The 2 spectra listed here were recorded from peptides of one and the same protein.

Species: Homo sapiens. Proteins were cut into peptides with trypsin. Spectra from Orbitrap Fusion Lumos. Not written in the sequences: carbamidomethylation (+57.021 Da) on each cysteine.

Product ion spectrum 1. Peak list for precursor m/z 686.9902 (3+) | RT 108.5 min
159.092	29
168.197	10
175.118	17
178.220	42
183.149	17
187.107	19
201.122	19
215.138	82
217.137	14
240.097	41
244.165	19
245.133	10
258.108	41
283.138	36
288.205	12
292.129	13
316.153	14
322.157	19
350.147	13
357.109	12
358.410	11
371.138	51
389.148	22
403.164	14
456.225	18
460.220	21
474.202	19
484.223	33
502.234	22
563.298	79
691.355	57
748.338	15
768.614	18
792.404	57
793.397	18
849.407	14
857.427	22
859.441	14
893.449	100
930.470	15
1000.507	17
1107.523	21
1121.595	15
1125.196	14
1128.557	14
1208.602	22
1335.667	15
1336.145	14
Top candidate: EQMIYWTDVTTQGSMIR
Posterior probability: 99%
Peaks accounted for:
ion	m/z
y8	893.449
y5	563.298
y7	792.404
y6	691.355
b3-H2O	371.138
b2	258.108
b2-H2O	240.097
b4-H2O	484.223
immonium W	159.092
b3	389.148
y11	1208.602
b4	502.234
internal-VT	201.122
internal-YW-CO	322.157
y1	175.118
internal-MI-CO	217.137
internal-TDV	316.153
internal-WTD	403.164
internal-YW	350.147
y2	288.205
internal-MI	245.133

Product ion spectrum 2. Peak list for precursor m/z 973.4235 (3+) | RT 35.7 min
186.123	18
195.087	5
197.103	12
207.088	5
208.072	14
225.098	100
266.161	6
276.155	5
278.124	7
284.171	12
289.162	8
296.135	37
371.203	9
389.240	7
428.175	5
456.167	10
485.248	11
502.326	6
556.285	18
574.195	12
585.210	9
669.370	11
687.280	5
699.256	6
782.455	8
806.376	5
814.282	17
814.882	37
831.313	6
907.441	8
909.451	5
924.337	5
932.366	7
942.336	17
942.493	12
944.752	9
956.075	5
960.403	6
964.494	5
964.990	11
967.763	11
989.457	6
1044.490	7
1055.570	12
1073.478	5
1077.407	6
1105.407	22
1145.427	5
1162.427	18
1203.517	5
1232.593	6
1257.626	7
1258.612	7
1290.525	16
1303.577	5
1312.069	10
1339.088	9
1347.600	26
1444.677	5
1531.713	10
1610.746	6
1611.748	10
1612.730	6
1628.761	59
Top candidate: SHACENDQYGKPGGCSDICLLANSHK
Posterior probability: 99%
Peaks accounted for:
ion	m/z
b2	225.098
y15	1628.761
y15 2+	814.882
b3	296.135
y24 2+	1347.600
b9	1105.407
b10	1162.427
internal-GK	186.123
y5	556.285
b7	814.282
b8	942.336
b11	1290.525
y9	1055.570
y2	284.171
a2	197.103
internal-PGGCSD	574.195
y8	942.493
precursor-NH3 3+	967.763
y4	485.248
y6	669.370
b4	456.167
y23 2+	1312.069
y15-NH3	1611.748
y14	1531.713
y24-NH3 2+	1339.088
b5	585.210
y3	371.203
y17 2+	907.441
y7	782.455
b17 2+	932.366
b3-H2O	278.124
y11	1257.626
y19-NH3 2+	1044.490
y15-H2O	1610.746
b6	699.256
a9	1077.407
b15 2+	831.313
y2-H2O	266.161
y15-NH3 2+	806.376
y23-NH3 2+	1303.577
b2-H2O	207.088
b8-H2O	924.337
a4	428.175

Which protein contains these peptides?
Prolow-density lipoprotein receptor-related protein 1 (LRP1, Q07954).